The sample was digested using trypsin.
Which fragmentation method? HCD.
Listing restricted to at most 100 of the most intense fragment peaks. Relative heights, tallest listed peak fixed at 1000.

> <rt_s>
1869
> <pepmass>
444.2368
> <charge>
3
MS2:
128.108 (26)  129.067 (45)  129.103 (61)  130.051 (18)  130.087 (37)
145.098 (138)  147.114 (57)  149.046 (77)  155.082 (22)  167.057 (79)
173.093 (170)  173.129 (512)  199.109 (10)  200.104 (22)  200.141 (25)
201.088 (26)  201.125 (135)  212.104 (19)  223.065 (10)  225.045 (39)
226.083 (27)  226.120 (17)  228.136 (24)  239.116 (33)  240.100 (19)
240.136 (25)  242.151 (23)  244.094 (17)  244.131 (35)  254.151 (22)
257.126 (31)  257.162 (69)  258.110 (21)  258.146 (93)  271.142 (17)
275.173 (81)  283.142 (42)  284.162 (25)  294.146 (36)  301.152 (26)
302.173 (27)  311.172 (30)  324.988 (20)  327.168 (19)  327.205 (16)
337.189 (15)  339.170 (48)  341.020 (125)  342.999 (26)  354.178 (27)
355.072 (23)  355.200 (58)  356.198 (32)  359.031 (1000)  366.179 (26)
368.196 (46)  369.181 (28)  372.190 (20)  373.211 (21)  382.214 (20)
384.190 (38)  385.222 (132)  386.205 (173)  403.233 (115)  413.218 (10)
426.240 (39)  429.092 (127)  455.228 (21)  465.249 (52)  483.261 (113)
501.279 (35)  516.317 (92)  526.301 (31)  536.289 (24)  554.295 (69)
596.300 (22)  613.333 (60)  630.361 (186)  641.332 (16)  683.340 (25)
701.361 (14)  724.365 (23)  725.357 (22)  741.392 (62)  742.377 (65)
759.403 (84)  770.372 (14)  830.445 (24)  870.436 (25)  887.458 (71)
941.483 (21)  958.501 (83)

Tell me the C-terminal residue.
K = lysine.

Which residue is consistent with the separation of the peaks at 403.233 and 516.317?
Observed 113.084, residue mass 113.084, matched to leucine or isoleucine (L/I).

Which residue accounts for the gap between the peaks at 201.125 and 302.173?
The peaks are 101.048 apart, matching threonine (T) with residue mass 101.048.

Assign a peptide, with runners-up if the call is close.
1. TVTAAGAENIQQK (prob. 0.99)

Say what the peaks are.
129.067 [AG internal], 129.103 [y1-H2O], 130.087 [y1-NH3], 145.098 [TA-CO internal], 147.114 [y1], 155.082 [TA-H2O internal], 173.093 [TA internal], 173.129 [a2], 200.104 [AAG internal], 200.141 [NI-CO internal], 201.088 [AE internal], 201.125 [b2], 226.083 [EN-H2O internal], 226.120 [TAA-H2O internal], 228.136 [NI internal], 240.100 [GAE-H2O internal], 242.151 [IQ internal], 244.094 [EN internal], 244.131 [TAA internal], 257.126 [QQ internal], 257.162 [y2-H2O], 258.110 [GAE internal], 258.146 [y2-NH3], 271.142 [AAGA internal], 275.173 [y2], 284.162 [b3-H2O], 301.152 [TAAG internal], 302.173 [b3], 355.200 [b4-H2O], 373.211 [b4], 385.222 [y3-H2O], 386.205 [y3-NH3], 403.233 [y3], 426.240 [b5-H2O], 483.261 [b6-H2O], 516.317 [y4], 554.295 [b7-H2O], 613.333 [y5-NH3], 630.361 [y5], 683.340 [b8-H2O], 741.392 [y6-H2O], 742.377 [y6-NH3], 759.403 [y6], 830.445 [y7], 870.436 [y8-NH3], 887.458 [y8], 941.483 [y9-NH3], 958.501 [y9]

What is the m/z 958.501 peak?
m/z 958.501 represents y9, namely the last 9 residues (AGAENIQQK), charge 1+.

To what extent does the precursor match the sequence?
theoretical_mz=444.2369; error=-0.2 ppm.

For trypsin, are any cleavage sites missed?
No missed sites.